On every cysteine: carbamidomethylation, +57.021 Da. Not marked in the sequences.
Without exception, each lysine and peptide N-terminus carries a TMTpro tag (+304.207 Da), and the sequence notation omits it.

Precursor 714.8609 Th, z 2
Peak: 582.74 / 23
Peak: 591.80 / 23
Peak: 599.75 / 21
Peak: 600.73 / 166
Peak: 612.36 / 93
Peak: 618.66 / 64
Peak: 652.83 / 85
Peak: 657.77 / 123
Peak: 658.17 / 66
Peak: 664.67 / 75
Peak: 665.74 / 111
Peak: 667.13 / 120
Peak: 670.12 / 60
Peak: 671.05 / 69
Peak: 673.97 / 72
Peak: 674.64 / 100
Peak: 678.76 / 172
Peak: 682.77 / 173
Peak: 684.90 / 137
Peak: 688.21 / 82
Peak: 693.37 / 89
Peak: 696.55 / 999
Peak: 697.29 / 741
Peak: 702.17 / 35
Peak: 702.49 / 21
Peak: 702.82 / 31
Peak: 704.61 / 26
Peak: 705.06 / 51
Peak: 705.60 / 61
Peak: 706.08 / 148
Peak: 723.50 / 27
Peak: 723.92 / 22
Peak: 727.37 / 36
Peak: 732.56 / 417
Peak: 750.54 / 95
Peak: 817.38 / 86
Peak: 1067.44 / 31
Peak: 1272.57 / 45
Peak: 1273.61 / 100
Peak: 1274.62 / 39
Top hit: GPGADDTQHAR - 90%
Chemical formula: C52[13C]7H94N18[15N]2O21; Bonds covered: 3 of 10; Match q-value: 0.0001; From protein: Putative cytochrome P450 (KY5_6369c, A0A291QIN3); Location: 173-183; Taxon: Streptomyces formicae; Residues the ladder does not order: P2-D5, T7-R11
Explained peaks:
612.36,y(5)
702.49,b(5)
706.08,parent-H2O++
727.37,y(6)
817.38,b(6)
1067.44,y(10)

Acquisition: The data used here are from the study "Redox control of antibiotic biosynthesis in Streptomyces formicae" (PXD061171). The origin of the sample is Streptomyces formicae. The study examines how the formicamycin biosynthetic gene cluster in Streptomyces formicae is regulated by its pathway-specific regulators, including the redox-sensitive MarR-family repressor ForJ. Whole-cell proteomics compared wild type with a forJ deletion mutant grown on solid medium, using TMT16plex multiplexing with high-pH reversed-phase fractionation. Sample conditions: material: whole-cell biomass; medium: SFM agar; time: 5 days growth. Digestion of the proteins employed trypsin. Acquisition: CID on Orbitrap Eclipse. Low-resolution MS/MS; allow 0.5 m/z on fragment masses.